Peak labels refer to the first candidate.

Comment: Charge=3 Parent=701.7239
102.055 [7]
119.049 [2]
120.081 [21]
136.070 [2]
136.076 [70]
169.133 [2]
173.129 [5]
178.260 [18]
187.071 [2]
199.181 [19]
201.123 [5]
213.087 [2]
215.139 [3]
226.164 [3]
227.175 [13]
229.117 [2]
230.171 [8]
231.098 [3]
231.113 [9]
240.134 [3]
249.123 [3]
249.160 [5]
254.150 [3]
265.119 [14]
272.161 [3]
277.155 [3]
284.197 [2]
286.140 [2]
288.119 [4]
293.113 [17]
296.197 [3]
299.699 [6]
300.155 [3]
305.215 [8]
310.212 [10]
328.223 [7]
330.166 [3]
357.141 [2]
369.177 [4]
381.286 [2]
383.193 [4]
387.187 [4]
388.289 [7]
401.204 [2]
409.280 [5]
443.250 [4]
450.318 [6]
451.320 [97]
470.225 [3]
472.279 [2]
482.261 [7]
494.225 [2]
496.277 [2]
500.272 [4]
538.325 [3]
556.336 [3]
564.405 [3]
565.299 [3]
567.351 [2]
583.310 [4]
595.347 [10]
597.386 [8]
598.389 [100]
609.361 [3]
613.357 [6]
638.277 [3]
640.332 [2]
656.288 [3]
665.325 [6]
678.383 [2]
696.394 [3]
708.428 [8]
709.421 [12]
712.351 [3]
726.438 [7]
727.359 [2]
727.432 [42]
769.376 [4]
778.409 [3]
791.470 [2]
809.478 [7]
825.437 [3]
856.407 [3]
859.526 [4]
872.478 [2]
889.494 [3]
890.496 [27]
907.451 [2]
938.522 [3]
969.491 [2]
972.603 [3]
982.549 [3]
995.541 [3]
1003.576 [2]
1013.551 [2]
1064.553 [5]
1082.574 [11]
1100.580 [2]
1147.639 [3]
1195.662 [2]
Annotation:
| m/z | ion |
|---|---|
| 451.320 | y1 +K(tmtpro) |
| 226.164 | y1++ |
| 598.389 | y2 +F |
| 299.699 | y2++ |
| 727.432 | y3 +E |
| 890.496 | y4 +Y |
| 1003.576 | y5 +L |
| 1147.639 | y7 +GS |
| 995.541 | y15++ |
| 227.175 | b2 +IL |
| 328.223 | b3 +T |
| 556.336 | b5 +VE |
| 613.357 | b6 +G |
| 726.438 | b7 +L |
| 1013.551 | b10 +TEG |
| 1100.580 | b11 +S |
| 709.421 | y3-H2O |
| 872.478 | y4-H2O |
| 310.212 | b3-H2O |
| 409.280 | b4-H2O |
| 538.325 | b5-H2O |
| 595.347 | b6-H2O |
| 708.428 | b7-H2O |
| 809.478 | b8-H2O |
| 938.522 | b9-H2O |
| 1082.574 | b11-H2O |
| 1195.662 | b12-H2O |
| 199.181 | a2 |
| 173.129 | int TV-CO |
| 187.071 | int EG |
| 201.123 | int TV |
| 213.087 | int TE-H2O |
| 215.139 | int LT |
| 229.117 | int VE |
| 231.098 | int TE |
| 249.160 | int LY-CO |
| 254.150 | int GLT-H2O |
| 265.119 | int YE-CO |
| 272.161 | int GLT |
| 277.155 | int LY |
| 286.140 | int VEG |
| 288.119 | int TEG |
| 293.113 | int YE |
| 300.155 | int EGL |
| 330.166 | int TVE |
| 387.187 | int TVEG |
| 401.204 | int EGLT |
| 443.250 | int LTVE |
| 102.055 | immonium E |
| 120.081 | immonium F |
| 136.076 | immonium Y |
| 305.215 | whole tag |
Interpretation: ILTVEGLTEGSLYEFK(tmtpro)
Certainty: confident, 99%
PTMs: a TMTpro tag on K16
Precursor error: +1.3 ppm
Intensity explained: 77%
Backbone bonds with an ion: 13 of 15
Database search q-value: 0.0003
Protein match: Myomesin 2 (Myom2, Q14BI5)
Position in protein: 769-784
Taxon: Mus musculus
Measured neutral mass: 2102.150 Da
Order not shown by the fragments: V4-E5, T8-E9

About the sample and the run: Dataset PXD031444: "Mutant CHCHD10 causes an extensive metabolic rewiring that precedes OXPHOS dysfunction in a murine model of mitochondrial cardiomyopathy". In terms of species, the sample is from Mus musculus. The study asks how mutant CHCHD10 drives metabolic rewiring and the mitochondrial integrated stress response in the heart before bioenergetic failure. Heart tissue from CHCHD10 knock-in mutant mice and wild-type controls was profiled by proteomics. Heart tissue was minced, homogenized and lysed in 9 M urea, 50 mM Tris pH 8 with phosphatase and protease inhibitors. LC-MS/MS was run on an Orbitrap Fusion Lumos. Sample conditions: material: heart. Proteins were digested with trypsin. Spectra were recorded on Orbitrap Fusion Lumos using HCD fragmentation.